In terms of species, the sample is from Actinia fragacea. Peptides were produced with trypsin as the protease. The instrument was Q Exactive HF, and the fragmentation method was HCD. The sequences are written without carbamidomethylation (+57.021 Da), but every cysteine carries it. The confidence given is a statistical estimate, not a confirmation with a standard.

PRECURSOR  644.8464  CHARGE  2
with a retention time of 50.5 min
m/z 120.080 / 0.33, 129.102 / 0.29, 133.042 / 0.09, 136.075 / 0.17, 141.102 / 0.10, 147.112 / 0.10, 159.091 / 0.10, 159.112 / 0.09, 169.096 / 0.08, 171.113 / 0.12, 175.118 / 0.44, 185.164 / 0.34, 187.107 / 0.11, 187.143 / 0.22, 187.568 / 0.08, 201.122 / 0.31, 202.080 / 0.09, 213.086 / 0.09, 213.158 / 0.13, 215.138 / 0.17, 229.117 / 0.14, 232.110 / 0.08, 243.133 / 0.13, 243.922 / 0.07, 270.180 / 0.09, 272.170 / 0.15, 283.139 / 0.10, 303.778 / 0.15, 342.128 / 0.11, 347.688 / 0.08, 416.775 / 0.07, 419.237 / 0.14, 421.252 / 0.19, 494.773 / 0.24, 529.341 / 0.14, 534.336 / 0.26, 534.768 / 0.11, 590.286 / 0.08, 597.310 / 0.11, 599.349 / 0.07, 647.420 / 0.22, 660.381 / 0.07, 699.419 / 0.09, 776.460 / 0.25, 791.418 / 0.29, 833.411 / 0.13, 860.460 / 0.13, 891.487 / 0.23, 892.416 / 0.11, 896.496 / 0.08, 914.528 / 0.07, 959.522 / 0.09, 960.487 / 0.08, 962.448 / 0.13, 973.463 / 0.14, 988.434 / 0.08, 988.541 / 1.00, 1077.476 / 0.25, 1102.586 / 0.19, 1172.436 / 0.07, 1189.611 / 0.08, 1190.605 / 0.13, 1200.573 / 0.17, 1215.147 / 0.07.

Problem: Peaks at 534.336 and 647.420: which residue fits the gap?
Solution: Here the gap is 113.084, a match for leucine or isoleucine (L/I) with its residue mass of 113.084.

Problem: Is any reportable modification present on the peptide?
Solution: No, nothing to report.

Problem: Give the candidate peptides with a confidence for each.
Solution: VSNPDEIIFVR
Reliability: secure, 99%

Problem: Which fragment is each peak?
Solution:
988.541 → y(8)
175.118 → y(1)
120.080 → F immonium
534.336 → y(4)
776.460 → y(6)
494.773 → y(8) 2+
891.487 → y(7)
647.420 → y(5)
1102.586 → y(9)
421.252 → y(3)
187.107 → b(2)
342.128 → internal-PDE
283.139 → b(3)-H2O
159.112 → a(2)
169.096 → b(2)-H2O
1189.611 → y(10)